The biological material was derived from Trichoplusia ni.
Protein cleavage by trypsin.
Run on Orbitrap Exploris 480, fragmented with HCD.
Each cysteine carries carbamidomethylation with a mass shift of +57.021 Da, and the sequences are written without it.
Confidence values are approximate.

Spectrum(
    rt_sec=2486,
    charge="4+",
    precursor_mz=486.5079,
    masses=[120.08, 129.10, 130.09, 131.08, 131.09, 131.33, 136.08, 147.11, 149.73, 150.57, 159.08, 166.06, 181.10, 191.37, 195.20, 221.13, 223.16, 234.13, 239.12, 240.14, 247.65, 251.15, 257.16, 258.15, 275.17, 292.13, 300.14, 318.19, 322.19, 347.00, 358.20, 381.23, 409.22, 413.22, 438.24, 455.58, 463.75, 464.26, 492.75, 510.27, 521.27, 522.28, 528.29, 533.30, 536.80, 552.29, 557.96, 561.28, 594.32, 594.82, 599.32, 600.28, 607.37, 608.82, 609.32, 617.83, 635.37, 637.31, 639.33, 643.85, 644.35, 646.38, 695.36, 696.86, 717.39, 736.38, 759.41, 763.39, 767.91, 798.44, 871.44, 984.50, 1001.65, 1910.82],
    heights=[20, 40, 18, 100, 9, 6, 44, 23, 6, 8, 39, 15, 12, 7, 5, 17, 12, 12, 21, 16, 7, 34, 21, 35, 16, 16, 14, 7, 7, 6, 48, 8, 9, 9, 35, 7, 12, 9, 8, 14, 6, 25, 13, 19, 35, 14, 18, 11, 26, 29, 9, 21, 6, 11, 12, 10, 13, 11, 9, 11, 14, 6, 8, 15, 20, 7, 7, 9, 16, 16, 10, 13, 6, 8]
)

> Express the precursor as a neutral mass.
The expression (m/z − 1.00728) × 4 evaluates to 1942.002 Da.

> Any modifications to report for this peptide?
Nope.

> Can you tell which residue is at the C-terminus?
Lysine, symbol K.

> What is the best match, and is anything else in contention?
#1 SALHTFVDLRDHIYQK | very strong

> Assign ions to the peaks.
{"120.08": "F immonium", "129.10": "y(1)-H2O+", "130.09": "y(1)-NH3+", "131.08": "a(2)+", "136.08": "Y immonium", "147.11": "y(1)+", "159.08": "b(2)+", "223.16": "internal LH-CO", "239.12": "internal HT", "251.15": "internal LH", "257.16": "y(2)-H2O+", "258.15": "y(2)-NH3+", "275.17": "y(2)+", "292.13": "internal YQ", "322.19": "internal ALH", "358.20": "y(8)+++", "381.23": "a(4)+", "409.22": "b(4)+", "438.24": "y(3)+", "510.27": "b(5)+", "522.28": "internal LRDH", "528.29": "y(8)-NH3++", "536.80": "y(8)++", "557.96": "y(13)+++", "594.32": "y(9)++", "594.82": "y(9)++ isotope", "639.33": "b(6)-H2O+", "643.85": "y(10)++", "644.35": "y(10)++ isotope", "696.86": "b(12)++", "717.39": "y(11)++", "767.91": "y(12)++", "871.44": "b(8)+"}

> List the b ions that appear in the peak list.
b2, b4, b5, b8 and b12.

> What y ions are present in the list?
y1, y2, y3, y8, y9, y10, y11, y12 and y13.